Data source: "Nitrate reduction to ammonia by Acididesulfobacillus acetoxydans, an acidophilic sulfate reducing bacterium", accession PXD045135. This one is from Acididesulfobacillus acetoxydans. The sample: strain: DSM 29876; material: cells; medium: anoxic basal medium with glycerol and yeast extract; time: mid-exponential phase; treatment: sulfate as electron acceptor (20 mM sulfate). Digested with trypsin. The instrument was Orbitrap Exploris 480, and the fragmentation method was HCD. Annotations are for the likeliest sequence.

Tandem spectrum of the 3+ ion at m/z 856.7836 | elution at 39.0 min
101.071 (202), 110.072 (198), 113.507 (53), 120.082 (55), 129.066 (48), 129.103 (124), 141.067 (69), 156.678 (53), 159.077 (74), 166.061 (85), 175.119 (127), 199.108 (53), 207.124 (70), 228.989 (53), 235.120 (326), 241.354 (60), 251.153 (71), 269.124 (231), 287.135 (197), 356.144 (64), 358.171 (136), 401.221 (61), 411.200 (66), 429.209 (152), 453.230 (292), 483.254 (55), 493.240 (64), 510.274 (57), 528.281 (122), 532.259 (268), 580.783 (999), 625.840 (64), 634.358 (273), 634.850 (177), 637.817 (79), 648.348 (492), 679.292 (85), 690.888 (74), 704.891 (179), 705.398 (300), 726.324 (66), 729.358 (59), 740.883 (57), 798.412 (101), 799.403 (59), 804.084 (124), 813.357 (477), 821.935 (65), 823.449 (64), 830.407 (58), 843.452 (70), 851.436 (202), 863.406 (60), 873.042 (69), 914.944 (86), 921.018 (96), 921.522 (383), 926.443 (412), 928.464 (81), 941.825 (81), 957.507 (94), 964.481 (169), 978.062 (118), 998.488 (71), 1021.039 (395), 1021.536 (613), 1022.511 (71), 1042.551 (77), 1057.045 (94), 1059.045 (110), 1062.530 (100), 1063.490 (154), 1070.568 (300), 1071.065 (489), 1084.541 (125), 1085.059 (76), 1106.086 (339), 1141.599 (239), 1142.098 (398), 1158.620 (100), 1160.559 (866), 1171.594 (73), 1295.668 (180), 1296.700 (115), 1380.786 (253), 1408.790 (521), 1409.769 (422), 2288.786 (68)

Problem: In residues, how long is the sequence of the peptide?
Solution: Residue count: 23.

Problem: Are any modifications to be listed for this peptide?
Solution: No, none.

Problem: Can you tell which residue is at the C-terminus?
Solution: R (arginine).

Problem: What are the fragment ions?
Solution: 175.119 y_1 +R | 453.230 y_3 +MF | 726.324 y_6 +TGD | 813.357 y_7 +S | 926.443 y_8 +I | 1063.490 y_9 +H | 532.259 y_9^2+ | 1160.559 y_10 +P | 580.783 y_10^2+ | 914.944 y_15^2+ | 964.481 y_16^2+ +V | 1021.039 y_17^2+ +L | 1070.568 y_18^2+ +V | 1106.086 y_19^2+ +A | 1141.599 y_20^2+ +A | 804.084 y_21^3+ +Q | 159.077 b_2 +GT | 287.135 b_3 +Q | 358.171 b_4 +A | 429.209 b_5 +A | 528.281 b_6 +V | 1158.620 b_11 | 1295.668 b_12 +H | 648.348 b_12^2+ | 1408.790 b_13 +I | 704.891 b_13^2+ | 821.935 b_15^2+ +PH | 141.067 b_2-H2O | 269.124 b_3-H2O | 411.200 b_5-H2O | 510.274 b_6-H2O | 1380.786 a_13 | 207.124 PH-CO internal | 235.120 PH internal | 251.153 HI internal | 101.071 imm. Q | 110.072 imm. H | 120.082 imm. F | 705.398 b_13^2+ isotope | 1021.536 y_17^2+ isotope | 1071.065 y_18^2+ isotope | 1142.098 y_20^2+ isotope

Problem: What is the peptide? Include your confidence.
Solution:
1) GTQAAVLVDRFHIPHISTGDMFR 99%